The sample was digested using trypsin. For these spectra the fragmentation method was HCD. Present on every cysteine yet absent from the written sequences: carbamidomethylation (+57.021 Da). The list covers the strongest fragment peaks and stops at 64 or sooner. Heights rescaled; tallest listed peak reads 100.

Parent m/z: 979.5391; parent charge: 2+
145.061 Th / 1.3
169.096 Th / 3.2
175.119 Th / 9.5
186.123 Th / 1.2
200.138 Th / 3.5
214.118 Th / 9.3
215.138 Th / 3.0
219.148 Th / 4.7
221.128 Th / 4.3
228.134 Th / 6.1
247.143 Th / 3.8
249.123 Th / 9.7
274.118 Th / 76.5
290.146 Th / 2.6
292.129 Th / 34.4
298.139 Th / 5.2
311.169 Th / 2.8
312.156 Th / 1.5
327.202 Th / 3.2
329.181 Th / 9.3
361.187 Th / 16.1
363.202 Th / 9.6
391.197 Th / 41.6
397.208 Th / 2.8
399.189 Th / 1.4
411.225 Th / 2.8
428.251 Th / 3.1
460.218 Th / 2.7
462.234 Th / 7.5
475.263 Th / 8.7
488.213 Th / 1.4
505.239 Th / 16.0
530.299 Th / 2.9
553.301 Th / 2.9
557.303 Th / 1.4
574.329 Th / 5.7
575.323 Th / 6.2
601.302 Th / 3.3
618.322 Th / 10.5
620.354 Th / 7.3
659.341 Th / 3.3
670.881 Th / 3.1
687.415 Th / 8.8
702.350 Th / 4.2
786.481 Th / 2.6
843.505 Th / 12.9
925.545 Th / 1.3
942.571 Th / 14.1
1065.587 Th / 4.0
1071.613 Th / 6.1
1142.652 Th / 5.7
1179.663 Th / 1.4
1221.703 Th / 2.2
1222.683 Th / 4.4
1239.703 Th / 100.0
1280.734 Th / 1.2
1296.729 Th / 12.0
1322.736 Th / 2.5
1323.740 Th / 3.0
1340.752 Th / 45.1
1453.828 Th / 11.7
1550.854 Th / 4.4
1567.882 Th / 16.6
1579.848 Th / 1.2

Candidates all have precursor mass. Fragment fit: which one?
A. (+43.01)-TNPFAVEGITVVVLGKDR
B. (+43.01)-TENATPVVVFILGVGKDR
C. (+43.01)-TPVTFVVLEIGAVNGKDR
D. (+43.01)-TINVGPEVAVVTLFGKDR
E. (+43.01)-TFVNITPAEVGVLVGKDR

E = (+43.01)-TFVNITPAEVGVLVGKDR.

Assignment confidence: firm, 99%
Fragment ions: 145.061 [b1], 169.096 [int. PA], 175.119 [y1], 186.123 [int. GK], 200.138 [int. NI-CO], 214.118 [int. VN], 215.138 [int. IT], 219.148 [int. FV-CO], 228.134 [int. NI], 247.143 [int. FV], 274.118 [b2-H2O], 290.146 [y2], 292.129 [b2], 298.139 [int. PAE], 311.169 [int. NIT-H2O], 327.202 [int. VNI], 329.181 [int. NIT], 361.187 [int. FVN], 363.202 [a3], 391.197 [b3], 397.208 [int. PAEV], 399.189 [int. TPAE], 428.251 [int. VNIT], 475.263 [y4], 488.213 [b4-NH3], 505.239 [b4], 553.301 [int. PAEVGV], 557.303 [y5-NH3], 574.329 [y5], 601.302 [b5-NH3], 618.322 [b5], 620.354 [y12^2+], 670.881 [y13^2+], 687.415 [y6], 702.350 [b6-NH3], 786.481 [y7], 843.505 [y8], 925.545 [y9-NH3], 942.571 [y9], 1071.613 [y10], 1142.652 [y11], 1221.703 [y12-H2O], 1222.683 [y12-NH3], 1239.703 [y12], 1322.736 [y13-H2O], 1323.740 [y13-H2O iso1], 1340.752 [y13], 1453.828 [y14], 1550.854 [y15-NH3], 1567.882 [y15]